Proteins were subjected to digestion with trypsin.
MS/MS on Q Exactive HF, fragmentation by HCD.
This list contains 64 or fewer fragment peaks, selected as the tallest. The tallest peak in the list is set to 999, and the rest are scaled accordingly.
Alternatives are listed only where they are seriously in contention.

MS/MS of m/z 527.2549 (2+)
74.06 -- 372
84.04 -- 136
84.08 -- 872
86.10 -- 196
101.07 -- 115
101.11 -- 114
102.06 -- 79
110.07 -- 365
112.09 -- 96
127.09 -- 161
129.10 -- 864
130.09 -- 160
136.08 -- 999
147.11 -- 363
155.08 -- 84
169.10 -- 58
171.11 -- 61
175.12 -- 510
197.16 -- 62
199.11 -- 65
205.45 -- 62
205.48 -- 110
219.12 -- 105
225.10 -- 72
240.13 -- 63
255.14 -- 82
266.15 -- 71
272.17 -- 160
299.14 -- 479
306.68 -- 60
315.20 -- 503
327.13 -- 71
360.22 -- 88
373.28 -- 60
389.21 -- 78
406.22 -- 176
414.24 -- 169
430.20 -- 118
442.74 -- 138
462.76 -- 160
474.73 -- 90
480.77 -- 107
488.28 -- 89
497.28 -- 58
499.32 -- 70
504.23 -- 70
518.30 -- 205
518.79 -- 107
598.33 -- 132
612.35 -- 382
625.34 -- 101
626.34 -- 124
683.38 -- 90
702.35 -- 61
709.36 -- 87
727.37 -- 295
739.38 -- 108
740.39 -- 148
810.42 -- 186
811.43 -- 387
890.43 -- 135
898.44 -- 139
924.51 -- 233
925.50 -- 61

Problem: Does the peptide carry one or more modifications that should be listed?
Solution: No reportable modification.

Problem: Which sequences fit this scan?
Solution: YYETHNVK (99%)

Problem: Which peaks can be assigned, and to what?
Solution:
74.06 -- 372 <imm(T)>
84.04 -- 136 <imm(E-H2O)>
84.08 -- 872 <imm(K-NH3)>
86.10 -- 196 <none>
101.07 -- 115 <none>
101.11 -- 114 <imm(K)>
102.06 -- 79 <imm(E)>
110.07 -- 365 <imm(H)>
112.09 -- 96 <none>
127.09 -- 161 <none>
129.10 -- 864 <y1-H2O>
130.09 -- 160 <y1-NH3>
136.08 -- 999 <imm(Y)>
147.11 -- 363 <y1>
155.08 -- 84 <none>
169.10 -- 58 <none>
171.11 -- 61 <none>
175.12 -- 510 <none>
197.16 -- 62 <none>
199.11 -- 65 <none>
205.45 -- 62 <none>
205.48 -- 110 <none>
219.12 -- 105 <none>
225.10 -- 72 <none>
240.13 -- 63 <none>
255.14 -- 82 <none>
266.15 -- 71 <none>
272.17 -- 160 <none>
299.14 -- 479 <a2>
306.68 -- 60 <none>
315.20 -- 503 <none>
327.13 -- 71 <b2>
360.22 -- 88 <y3>
373.28 -- 60 <none>
389.21 -- 78 <none>
406.22 -- 176 <none>
414.24 -- 169 <none>
430.20 -- 118 <none>
442.74 -- 138 <none>
462.76 -- 160 <none>
474.73 -- 90 <none>
480.77 -- 107 <none>
488.28 -- 89 <none>
497.28 -- 58 <y4>
499.32 -- 70 <none>
504.23 -- 70 <none>
518.30 -- 205 <none>
518.79 -- 107 <none>
598.33 -- 132 <y5>
612.35 -- 382 <none>
625.34 -- 101 <none>
626.34 -- 124 <none>
683.38 -- 90 <none>
702.35 -- 61 <none>
709.36 -- 87 <y6-H2O>
727.37 -- 295 <y6>
739.38 -- 108 <none>
740.39 -- 148 <none>
810.42 -- 186 <none>
811.43 -- 387 <none>
890.43 -- 135 <y7>
898.44 -- 139 <none>
924.51 -- 233 <none>
925.50 -- 61 <none>

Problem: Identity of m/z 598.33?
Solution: mz=598.33; ion=y5; description=the last 5 residues (THNVK), charge 1+

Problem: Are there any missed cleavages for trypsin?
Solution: None.